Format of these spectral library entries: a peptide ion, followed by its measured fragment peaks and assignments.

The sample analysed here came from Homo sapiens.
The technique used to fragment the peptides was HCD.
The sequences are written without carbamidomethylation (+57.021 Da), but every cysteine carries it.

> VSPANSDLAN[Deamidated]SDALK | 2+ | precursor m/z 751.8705
102.055:20
110.072:2
112.087:2
114.055:21
120.081:4
129.102:21 = y1-H2O
130.086:15 = y1-NH3
136.076:4
141.102:39
147.113:27 = y1
157.097:8
157.134:3
158.092:3
159.077:3
159.113:15 = a2
167.081:2
169.060:4
169.097:52 = b2-H2O
175.119:20
185.092:4
186.087:3
187.071:7
187.107:14 = b2
201.123:10
202.083:7
203.066:4
210.025:4
216.098:2
217.082:3
229.118:2
230.114:3
232.140:3
243.097:63
255.144:4
256.129:8 = internal SPA
257.128:2
260.197:9 = y2
266.150:3 = b3-H2O
283.140:28 = internal PAN
286.139:6
300.082:2
314.097:4
314.134:100
322.186:2
325.150:3
331.235:12 = y3
352.161:3
361.182:16
370.174:12 = internal SPAN
385.172:45
389.128:4 = internal AN[Deamidated]SD
446.259:4 = y4
454.192:3
467.186:9
472.202:4
484.203:2
485.198:20 = internal PANSD
490.224:7
502.224:3
511.215:17
513.717:9
533.294:35 = y5
570.290:3
598.282:4 = internal PANSDL
603.307:2
630.301:3
648.318:40 = y6
650.310:10 = y13-NH3 2+
658.819:36 = y13 2+
677.529:2
690.337:10
702.335:3 = y14 2+
719.355:34 = y7
784.338:3
791.385:3
832.440:21 = y8
848.416:15
885.476:8
887.418:3
892.386:2
905.268:2
905.432:52
947.464:17 = y9
976.470:15
986.412:7
1003.452:3
1004.441:13
1016.477:3
1033.491:33
1057.437:2
1102.508:6
1120.523:43
1130.527:2 = y11-H2O
1131.500:9
1148.540:25 = y11
1191.550:8
1219.577:12 = y12
1220.559:10
1316.610:3
1468.073:2
Confidence: firm, 99%

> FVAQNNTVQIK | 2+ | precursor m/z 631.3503
110.072:5
119.082:5
120.082:57 = F immonium
129.103:33 = y1-H2O
130.087:17 = y1-NH3
136.076:18
147.114:43 = y1
155.082:10
169.098:7
171.114:32
175.120:17
181.098:12
183.078:12
197.129:5
199.109:26
200.105:19
201.089:47
212.104:28
215.140:15
219.151:100 = a2
220.636:11
226.157:13
228.100:5
230.115:10
240.135:11
242.153:9
243.135:61
243.183:14
244.167:19
247.146:46 = b2
258.147:26
260.199:20 = y2
268.131:12
272.126:29
276.157:32
283.144:24
296.164:24
299.139:5
318.185:5 = b3
343.210:5
351.204:5
356.220:22
370.248:6 = y3-H2O
371.194:11
371.233:17 = y3-NH3
372.181:6
377.711:10
388.257:16 = y3
389.243:69
391.238:16
397.214:5
423.241:6
425.206:33
440.206:5
440.265:88
476.761:7
485.265:19
487.326:9 = y4
490.763:4
497.735:5
500.274:6
512.240:13
518.285:11
529.244:5
545.271:5
553.349:16
567.762:5
568.267:6
580.820:37
588.376:12 = y5
611.285:5
616.342:19
624.387:18
642.311:5
646.331:6
646.798:5
656.308:5
657.355:5
672.809:4
690.815:5
691.324:5
702.418:13 = y6
738.431:13
753.373:5
754.415:54
755.398:10
816.462:33 = y7
830.475:5
835.484:13
865.445:11
877.458:5
927.494:18 = y8-NH3
944.523:11 = y8
952.519:14
959.510:5
998.528:11 = y9-NH3
1015.560:66 = y9
1030.552:4
1063.578:6
1082.490:5
Confidence: firm, 99%

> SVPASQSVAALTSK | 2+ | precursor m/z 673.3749
114.092:1
129.103:2 = y1-H2O
141.103:14
147.114:3 = y1
159.114:21 = a2
169.098:23 = b2-H2O
187.109:6 = b2
216.100:3 = internal SQ
216.135:1 = y2-H2O
234.147:7 = y2
255.147:3
256.130:8 = internal PAS
273.156:2
284.162:2 = b3
335.195:10 = y3
337.188:2 = b4-H2O
356.196:2
366.180:4
384.190:7 = internal PASQ
448.280:5 = y4
453.211:2
471.221:2 = internal PASQS
487.271:3 = y10-H2O 2+
496.278:1 = y10 2+
519.319:6 = y5
552.281:3 = b6-H2O
562.809:2
570.294:2 = b6
571.318:18 = y12-H2O 2+
580.324:100 = y12 2+
590.355:13 = y6
623.316:1
641.334:2
689.423:8 = y7
694.356:1
712.368:2
758.433:1
776.456:17 = y8
825.453:2
887.493:2 = y9-NH3
904.515:7 = y9
908.486:1
973.532:3 = y10-H2O
991.548:32 = y10
1062.588:13 = y11
1159.640:16 = y12
Confidence: firm, 99%

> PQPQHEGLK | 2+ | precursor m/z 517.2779
110.072:2 = H immonium
115.088:17
129.067:1
129.103:3 = y1-H2O
130.087:2 = y1-NH3
147.114:4 = y1
157.062:2
198.125:19 = a2
226.120:57 = b2
267.111:2 = internal HE
317.221:4 = y3
363.180:3 = internal PQH
404.722:9 = y7 2+
423.165:3
428.253:1 = y4-H2O
437.217:2 = internal HEGL
446.265:4 = y4
459.746:6 = y8-H2O 2+
460.241:10 = y8-NH3 2+
492.224:6 = internal PQHE
499.760:9
549.245:3 = internal PQHEG
565.317:1 = y5-H2O
583.324:11 = y5
634.336:3
662.330:11 = internal PQHEGL
680.341:3
694.359:1 = y6-NH3
711.383:2 = y6
721.367:2
773.392:2
774.376:1
790.425:6 = y7-H2O
808.436:100 = y7
887.440:2 = b8
919.472:3 = y8-NH3
Confidence: firm, 99%

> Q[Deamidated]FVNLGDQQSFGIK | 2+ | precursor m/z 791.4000
116.070:1
118.527:1
120.081:9 = F immonium
129.102:4 = y1-H2O
130.086:5 = y1-NH3
136.075:3
143.117:2
146.515:1
147.112:12 = y1
149.176:1
157.855:2
169.096:2
174.408:2
199.072:2
200.139:5 = internal NL-CO
214.118:21 = internal VN
214.398:2
217.137:2
219.112:4
228.134:8 = internal NL
231.112:12
242.153:2
249.123:45 = a2
259.107:11 = b2-H2O
277.117:53 = b2
284.171:9
313.023:9
317.218:13 = y3
330.179:8
355.937:2
357.174:4
358.175:18 = b3-H2O
376.186:8 = b3
404.455:4
410.776:2
427.198:4
444.246:2
445.207:3
464.287:10 = y4
472.218:13 = b4-H2O
473.206:4 = b4-NH3
487.220:2
490.233:5 = b4
504.245:3
546.785:4 = y10 2+
551.318:21 = y5
553.328:3
558.290:4
585.300:12 = b5-H2O
597.646:3
603.312:8 = b5
653.335:3 = y12 2+
662.356:4 = y6-NH3
673.843:4
679.373:7 = y6
715.384:3
773.880:4
807.435:14 = y7
815.255:3
833.381:3
903.416:3 = b8
922.459:17 = y8
962.456:3 = y9-NH3
979.483:100 = y9
985.534:3
1092.574:21 = y10
1183.612:4
1189.579:4 = y11-NH3
1190.589:5 = y11-NH3 isotope
1206.608:32 = y11
1207.614:34 = y11 isotope
1208.591:3
1305.675:4 = y12
1306.688:10
Confidence: firm, 99%

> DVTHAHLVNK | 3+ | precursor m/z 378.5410
101.071:3
110.072:17 = H immonium
127.087:13
129.102:45 = y1-H2O
129.113:2
130.086:20 = y1-NH3
136.076:13
141.103:1
142.086:12
147.113:27 = y1
157.097:1
166.061:4
167.093:5
169.097:9
170.082:4
175.119:4
181.108:2
183.149:3
185.164:2
187.108:100 = a2
192.101:1
195.088:8
199.181:26
199.200:1
204.077:1
209.107:9
211.121:2
213.160:1
215.103:7 = b2
219.114:1
222.088:4
223.155:1
223.560:3
226.117:9
226.155:1
227.175:4
235.196:1
237.097:2
237.123:25
239.114:20
243.144:1 = y2-H2O
244.129:8 = y2-NH3
248.160:6
249.160:7
251.151:4
261.156:19 = y2
265.119:5
280.651:2
286.115:7
307.177:1 = y8 3+
310.149:7 = internal THA
322.188:10 = internal AHL
328.151:2
329.157:4
330.189:6
332.204:1
341.205:2 = y6 2+
350.220:1 = internal HLV
360.226:8 = y3
385.184:4
386.174:3
409.734:12 = y7 2+
419.214:4
421.254:4 = internal AHLV
434.223:2
445.241:3
447.210:8 = internal THAH
451.748:1 = y8-NH3 2+
459.246:2 = internal HAHL
460.256:11 = y8 2+
465.246:1
471.270:4
473.309:6 = y4
487.242:2
496.248:1 = a5
498.266:2
498.341:1
499.261:12
509.272:3
514.258:1
524.247:1 = b5
531.288:29
532.280:8
542.277:1
560.293:8
562.321:1
584.355:6
610.366:5 = y5
612.350:4
627.343:1
628.336:1
641.356:3
644.372:15
645.367:4
659.368:16
661.302:1 = b6
681.405:10 = y6
756.422:9
773.407:1
774.395:2 = b7
Confidence: firm, 99%